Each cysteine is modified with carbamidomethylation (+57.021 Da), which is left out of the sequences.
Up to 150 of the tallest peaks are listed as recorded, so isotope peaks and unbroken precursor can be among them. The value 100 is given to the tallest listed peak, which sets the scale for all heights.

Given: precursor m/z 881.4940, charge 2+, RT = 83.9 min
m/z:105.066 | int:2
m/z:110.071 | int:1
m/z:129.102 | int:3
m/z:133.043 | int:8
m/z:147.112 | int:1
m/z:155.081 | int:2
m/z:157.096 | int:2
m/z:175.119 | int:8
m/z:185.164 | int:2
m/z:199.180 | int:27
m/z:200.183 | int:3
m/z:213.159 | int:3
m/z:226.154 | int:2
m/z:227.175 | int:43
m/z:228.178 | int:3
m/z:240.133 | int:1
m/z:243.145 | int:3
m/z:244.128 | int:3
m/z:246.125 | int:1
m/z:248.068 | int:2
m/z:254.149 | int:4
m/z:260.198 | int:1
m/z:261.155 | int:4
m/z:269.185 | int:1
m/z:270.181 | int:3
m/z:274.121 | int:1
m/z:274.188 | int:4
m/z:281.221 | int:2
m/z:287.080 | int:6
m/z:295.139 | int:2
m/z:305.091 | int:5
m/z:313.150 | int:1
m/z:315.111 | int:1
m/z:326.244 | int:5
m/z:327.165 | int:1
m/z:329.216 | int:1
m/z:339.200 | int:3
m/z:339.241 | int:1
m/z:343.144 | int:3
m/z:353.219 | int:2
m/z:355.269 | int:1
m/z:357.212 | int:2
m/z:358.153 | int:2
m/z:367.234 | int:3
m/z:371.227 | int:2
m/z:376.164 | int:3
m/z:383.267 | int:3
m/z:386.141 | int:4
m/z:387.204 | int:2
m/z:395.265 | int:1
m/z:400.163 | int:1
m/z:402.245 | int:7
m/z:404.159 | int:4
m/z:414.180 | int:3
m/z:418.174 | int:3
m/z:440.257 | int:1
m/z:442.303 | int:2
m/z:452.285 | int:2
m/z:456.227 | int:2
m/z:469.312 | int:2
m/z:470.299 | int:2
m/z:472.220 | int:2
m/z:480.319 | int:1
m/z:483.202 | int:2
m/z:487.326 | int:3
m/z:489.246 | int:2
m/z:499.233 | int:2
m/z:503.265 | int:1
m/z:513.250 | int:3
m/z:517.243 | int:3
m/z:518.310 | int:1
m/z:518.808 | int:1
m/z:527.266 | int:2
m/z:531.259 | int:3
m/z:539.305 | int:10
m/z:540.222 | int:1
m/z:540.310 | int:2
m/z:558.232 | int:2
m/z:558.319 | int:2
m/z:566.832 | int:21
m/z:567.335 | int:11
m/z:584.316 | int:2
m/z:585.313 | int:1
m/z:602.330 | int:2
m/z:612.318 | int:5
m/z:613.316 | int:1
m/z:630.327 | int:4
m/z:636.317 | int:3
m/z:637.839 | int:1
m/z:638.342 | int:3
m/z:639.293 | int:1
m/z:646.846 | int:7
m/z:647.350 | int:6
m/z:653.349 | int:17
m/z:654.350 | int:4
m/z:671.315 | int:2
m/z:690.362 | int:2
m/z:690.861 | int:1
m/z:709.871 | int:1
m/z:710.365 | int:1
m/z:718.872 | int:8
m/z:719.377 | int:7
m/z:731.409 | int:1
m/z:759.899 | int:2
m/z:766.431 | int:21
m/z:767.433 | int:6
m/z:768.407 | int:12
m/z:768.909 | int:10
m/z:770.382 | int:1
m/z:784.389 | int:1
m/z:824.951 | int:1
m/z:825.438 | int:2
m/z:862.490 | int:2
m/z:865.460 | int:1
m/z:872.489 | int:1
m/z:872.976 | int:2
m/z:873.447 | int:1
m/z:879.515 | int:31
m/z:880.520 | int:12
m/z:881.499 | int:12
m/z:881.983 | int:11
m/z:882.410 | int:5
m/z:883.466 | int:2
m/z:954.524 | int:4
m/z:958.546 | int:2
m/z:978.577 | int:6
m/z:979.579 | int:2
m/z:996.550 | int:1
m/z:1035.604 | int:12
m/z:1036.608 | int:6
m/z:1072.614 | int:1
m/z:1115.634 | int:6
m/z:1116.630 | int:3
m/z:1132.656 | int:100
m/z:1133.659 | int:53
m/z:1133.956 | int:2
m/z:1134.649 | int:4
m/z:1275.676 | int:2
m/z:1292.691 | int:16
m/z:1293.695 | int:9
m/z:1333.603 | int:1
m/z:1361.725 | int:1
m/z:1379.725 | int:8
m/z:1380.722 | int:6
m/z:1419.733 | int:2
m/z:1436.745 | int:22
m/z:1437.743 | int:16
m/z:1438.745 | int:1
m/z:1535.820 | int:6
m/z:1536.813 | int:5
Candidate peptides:
- LLVGSCPGVIINHQVR [99%]
Mods: only the fixed ones; Chemical formula: C77H132N24O21S; Theoretical neutral mass: 1760.9720 Da; Matched intensity: 83%; Bonds covered: 15 of 15; Protein: Beta-1,4 N-acetylgalactosaminyltransferase 2 (B4galnt2, Q09199); Taxon: Mus musculus; Measured neutral mass: 1760.973 Da; Order not shown by the fragments: none
Fragment assignments: 1132.66 (y10), 1133.66 (y10 isotope), 227.18 (b2), 879.52 (y7), 199.18 (a2), 1436.75 (y13), 766.43 (y6), 566.83 (y10++), 653.35 (y5), 1292.69 (y11), 1437.74 (y13 isotope), 1035.60 (y9), 768.41 (y14++), 880.52 (y7 isotope), 567.34 (y10++ isotope), 539.31 (y4), 768.91 (y14++ isotope), 1293.70 (y11 isotope), 133.04 (imm(C(cam))), 175.12 (y1), 1379.73 (y12), 718.87 (y13++), 402.25 (y3), 719.38 (y13++ isotope), 646.85 (y11++), 1115.63 (y10-NH3), 1535.82 (y14), 287.08 (int. GSC-H2O), 647.35 (y11++ isotope), 1036.61 (y9 isotope), 767.43 (y6 isotope), 1380.72 (y12 isotope), 978.58 (y8), 1536.81 (y14 isotope), 305.09 (int. GSC), 612.32 (b6-H2O), 326.24 (b3), 654.35 (y5 isotope), 254.15 (int. PGV), 274.19 (y2), 404.16 (int. VGSC), 630.33 (b6), 228.18 (b2 isotope), 383.27 (b4), 367.23 (int. PGVI), 244.13 (int. VGS), 638.34 (y11-NH3++), 270.18 (int. LVG), 414.18 (int. CPGV), 200.18 (a2 isotope), 129.10 (int. VG-CO), 1116.63 (y10-NH3 isotope), 213.16 (int. LV), 636.32 (y5-NH3), 470.30 (b5), 759.90 (y14-NH3++), 979.58 (y8 isotope), 357.21 (int. LVGS), 155.08 (int. PG), 157.10 (int. VG), 602.33 (a6), 452.29 (b5-H2O), 690.36 (y12++), 872.98 (precursor-NH3++), 862.49 (y7-NH3), 1419.73 (y13-NH3), 248.07 (int. SC), 442.30 (a5), 883.47 (b9), 185.16 (int. LV-CO), 540.31 (y4 isotope), 558.32 (y10-NH3++), 1275.68 (y11-NH3), 518.31 (y9++), 315.11 (int. CPG), 1361.73 (y12-H2O), 872.49 (precursor-H2O++), 824.95 (y15++), 690.86 (y12++ isotope), 1438.75 (y13 2nd isotope), 865.46 (b9-H2O), 710.37 (y13-NH3++), 355.27 (a4), 480.32 (int. PGVII), 110.07 (imm(H)), 518.81 (y9++ isotope), 996.55 (b10), 709.87 (y13-H2O++)

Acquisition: Origin (species): Mus musculus. Experimental condition: genotype: wild type; material: intestine; extract: integral membrane fraction (carbonate-extracted); time: adult. Enzyme used for proteolysis: trypsin.